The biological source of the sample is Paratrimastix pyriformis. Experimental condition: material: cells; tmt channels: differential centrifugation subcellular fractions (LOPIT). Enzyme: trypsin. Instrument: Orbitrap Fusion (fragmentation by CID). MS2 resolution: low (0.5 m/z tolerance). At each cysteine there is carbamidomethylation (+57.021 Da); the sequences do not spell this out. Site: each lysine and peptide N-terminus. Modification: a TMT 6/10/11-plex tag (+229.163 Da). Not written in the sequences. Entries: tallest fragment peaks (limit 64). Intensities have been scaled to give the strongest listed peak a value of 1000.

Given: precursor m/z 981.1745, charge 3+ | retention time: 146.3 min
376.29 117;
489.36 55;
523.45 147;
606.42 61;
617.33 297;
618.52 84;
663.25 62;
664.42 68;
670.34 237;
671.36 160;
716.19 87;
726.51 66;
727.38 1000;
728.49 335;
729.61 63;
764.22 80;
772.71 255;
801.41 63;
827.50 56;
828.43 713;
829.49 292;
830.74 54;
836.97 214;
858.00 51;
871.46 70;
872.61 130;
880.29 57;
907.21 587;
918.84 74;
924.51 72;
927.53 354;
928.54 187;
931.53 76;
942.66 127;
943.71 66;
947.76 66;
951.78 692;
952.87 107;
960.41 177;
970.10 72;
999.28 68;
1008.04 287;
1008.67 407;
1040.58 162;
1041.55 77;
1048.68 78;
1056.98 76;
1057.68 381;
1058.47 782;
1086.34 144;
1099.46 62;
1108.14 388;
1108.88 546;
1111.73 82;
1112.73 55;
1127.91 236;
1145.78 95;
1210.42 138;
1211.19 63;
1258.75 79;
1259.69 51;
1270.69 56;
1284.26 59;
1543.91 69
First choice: GAMQPSADASLDGLESAALVTGFM[Oxidation]K - confident
PTMs: oxidation on M24 | Explained intensity: 70% | Bonds covered: 16 of 24 | Protein match: Narbonolide/10-deoxymethynolide synthase PikA1 (PAPYR_8948, A0ABQ8U9J5) | Protein's organism: Paratrimastix pyriformis | Precursor neutral mass: 2940.502 Da | Order not fixed by the main ion series: G1-M3, P5-S6, A7-A9, S10-L11, D12-G13, S16-A17
Peaks accounted for: 376.29 (y1), 523.45 (y2), 670.34 (y3), 727.38 (y4), 828.43 (y5), 927.53 (y6), 1040.58 (y7), 1111.73 (y8), 489.36 (b3), 617.33 (b4), 801.41 (b6), 1058.47 (b9), 1258.75 (b11), 716.19 (b13++), 772.71 (b14++), 836.97 (b15++), 951.78 (b18++), 1008.04 (b19++), 1057.68 (b20++), 1108.14 (b21++), 1210.42 (b23++), 871.46 (b16-H2O++), 907.21 (b17-H2O++), 1048.68 (b20-H2O++), 942.66 (y16++ or b18-H2O++), 618.52 (b4 iso1), 728.49 (y4 iso1), 829.49 (y5 iso1), 928.54 (y6 iso1), 1112.73 (y8 iso1), 1259.69 (b11 iso1)